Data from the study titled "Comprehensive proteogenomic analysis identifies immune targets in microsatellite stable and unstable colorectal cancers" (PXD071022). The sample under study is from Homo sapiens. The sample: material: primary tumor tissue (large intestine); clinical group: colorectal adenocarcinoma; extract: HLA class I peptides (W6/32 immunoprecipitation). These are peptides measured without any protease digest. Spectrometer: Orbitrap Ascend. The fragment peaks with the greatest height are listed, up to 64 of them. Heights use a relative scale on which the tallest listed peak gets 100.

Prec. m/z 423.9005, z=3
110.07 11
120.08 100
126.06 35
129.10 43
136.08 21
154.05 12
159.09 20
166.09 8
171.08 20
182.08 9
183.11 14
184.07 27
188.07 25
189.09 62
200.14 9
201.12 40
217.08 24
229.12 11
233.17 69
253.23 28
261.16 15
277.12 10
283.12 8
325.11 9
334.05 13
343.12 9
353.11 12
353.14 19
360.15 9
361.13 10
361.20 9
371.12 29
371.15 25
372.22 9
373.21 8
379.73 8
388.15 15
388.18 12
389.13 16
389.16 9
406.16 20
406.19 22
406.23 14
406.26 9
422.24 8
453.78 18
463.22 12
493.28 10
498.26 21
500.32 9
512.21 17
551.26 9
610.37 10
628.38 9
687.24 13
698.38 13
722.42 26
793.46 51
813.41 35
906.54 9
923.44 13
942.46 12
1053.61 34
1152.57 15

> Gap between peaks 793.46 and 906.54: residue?
The interval measures 113.08 and matches leucine or isoleucine (L/I), residue mass 113.08.

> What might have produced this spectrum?
1) SEFLATKAKQF [99%]

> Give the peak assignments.
ion	m/z
y1	166.09
y3	422.24
y4	493.28
y6	722.42
y7	793.46
y8	906.54
y8++	453.78
y9	1053.61
b2	217.08
y2-NH3	277.12
a2	189.09
internal ATKA	372.22
imm(F)	120.08

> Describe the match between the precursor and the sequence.
Taking 423.8994 as the calculated m/z, the error equals +2.5 ppm.

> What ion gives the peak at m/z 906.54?
The ion y8 gives the peak at m/z 906.54; it corresponds to the last 8 residues (LATKAKQF), charge 1+.

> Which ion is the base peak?
The peak at m/z 120.08 is imm(F): the immonium ion of phenylalanine.